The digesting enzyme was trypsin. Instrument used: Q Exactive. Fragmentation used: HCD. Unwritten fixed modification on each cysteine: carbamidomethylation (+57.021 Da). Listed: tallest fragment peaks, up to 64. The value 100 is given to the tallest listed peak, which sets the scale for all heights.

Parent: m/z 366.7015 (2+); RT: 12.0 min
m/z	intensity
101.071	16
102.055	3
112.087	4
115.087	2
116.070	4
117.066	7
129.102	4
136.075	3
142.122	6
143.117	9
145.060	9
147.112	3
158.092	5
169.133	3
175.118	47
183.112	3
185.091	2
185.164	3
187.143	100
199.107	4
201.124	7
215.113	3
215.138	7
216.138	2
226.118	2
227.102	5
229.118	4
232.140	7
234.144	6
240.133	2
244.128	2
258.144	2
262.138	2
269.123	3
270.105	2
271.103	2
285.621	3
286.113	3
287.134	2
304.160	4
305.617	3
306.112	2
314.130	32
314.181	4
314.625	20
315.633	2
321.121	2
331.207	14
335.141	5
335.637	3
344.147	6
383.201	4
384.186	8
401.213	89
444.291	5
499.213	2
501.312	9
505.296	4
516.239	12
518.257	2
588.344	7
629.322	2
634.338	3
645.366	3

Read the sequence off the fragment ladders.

The neutral mass of the precursor (m/z 366.7015, 2+) is 731.388 Da.

With water plus a proton (19.018) as the starting point, the y ladder from the C-terminus reads:
y1 175.118: +156.100 = R
y2 232.140: +57.022 = G
y3 331.207: +99.067 = V
y4 444.291: +113.084 = L/I
y5 501.312: +57.021 = G
y6 588.344: +87.032 = S
y7 645.366: +57.022 = G
Intact peptide (MH+) less the final y ion: 87.03 = S

The peptide assignment is SGSGLVGR, for which the calculated mass is 731.393 Da. The steps do not tell L from I, so the letters chosen there are not shown by the ladders.

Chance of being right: 99%
Fragment matches: 112.09: Imm-R-NH3 | 117.07: a(2)+ | 145.06: b(2)+ | 158.09: y(1)-NH3+ | 175.12: y(1)+ | 215.11: y(2)-NH3+ | 232.14: y(2)+ | 240.13: internal SGL-H2O | 258.14: internal SGL | 271.10: b(4)-H2O+ | 314.18: y(3)-NH3+ | 331.21: y(3)+ | 384.19: b(5)-H2O+ | 444.29: y(4)+ | 501.31: y(5)+ | 588.34: y(6)+ | 645.37: y(7)+